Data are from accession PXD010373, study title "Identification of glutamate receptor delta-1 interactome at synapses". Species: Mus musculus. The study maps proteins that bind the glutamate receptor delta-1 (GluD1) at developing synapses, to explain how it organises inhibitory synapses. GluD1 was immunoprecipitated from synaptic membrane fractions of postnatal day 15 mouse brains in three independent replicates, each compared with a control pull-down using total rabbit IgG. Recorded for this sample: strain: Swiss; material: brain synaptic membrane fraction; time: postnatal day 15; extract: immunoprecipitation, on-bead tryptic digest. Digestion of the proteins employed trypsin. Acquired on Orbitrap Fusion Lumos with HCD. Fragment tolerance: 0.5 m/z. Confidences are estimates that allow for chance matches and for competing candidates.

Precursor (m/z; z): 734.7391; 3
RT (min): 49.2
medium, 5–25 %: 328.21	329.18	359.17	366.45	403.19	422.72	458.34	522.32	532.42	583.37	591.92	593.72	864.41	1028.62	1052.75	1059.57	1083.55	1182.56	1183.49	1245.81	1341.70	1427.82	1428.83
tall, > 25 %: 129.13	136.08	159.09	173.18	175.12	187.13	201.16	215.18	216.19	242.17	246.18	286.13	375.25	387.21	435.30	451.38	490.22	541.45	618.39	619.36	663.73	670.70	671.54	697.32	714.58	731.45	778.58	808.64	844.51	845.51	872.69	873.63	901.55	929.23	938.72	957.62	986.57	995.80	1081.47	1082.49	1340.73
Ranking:
1) LTMGMLKSPNTAILIKDEAR (0.99)
Modified residues: none
Calculated mass: 2201.1912 Da
Mass error: +1.9 ppm
Share of listed intensity explained: 45%
Source protein: SRC kinase signaling inhibitor 1 (Srcin1, Q9QWI6)
Species: Mus musculus
Order not shown by the fragments: M5-L6, S8-T11
Peak annotations: 175.12 (y1) | 246.18 (y2) | 375.25 (y3) | 490.22 (y4) | 618.39 (y5) | 731.45 (y6) | 366.45 (y6 2+) | 844.51 (y7) | 957.62 (y8) | 1028.62 (y9) | 1427.82 (y13) | 714.58 (y13 2+) | 778.58 (y14 2+) | 929.23 (y17 2+) | 663.73 (y18 3+) | 697.32 (y19 3+) | 215.18 (b2) | 403.19 (b4) | 1245.81 (b12) | 328.21 (b3-H2O) | 187.13 (a2) | 422.72 (y7 2+ or b8-H2O 2+) | 1340.73 (y12 or b13-H2O) | 619.36 (y5 13C) | 845.51 (y7 13C) | 1428.83 (y13 13C)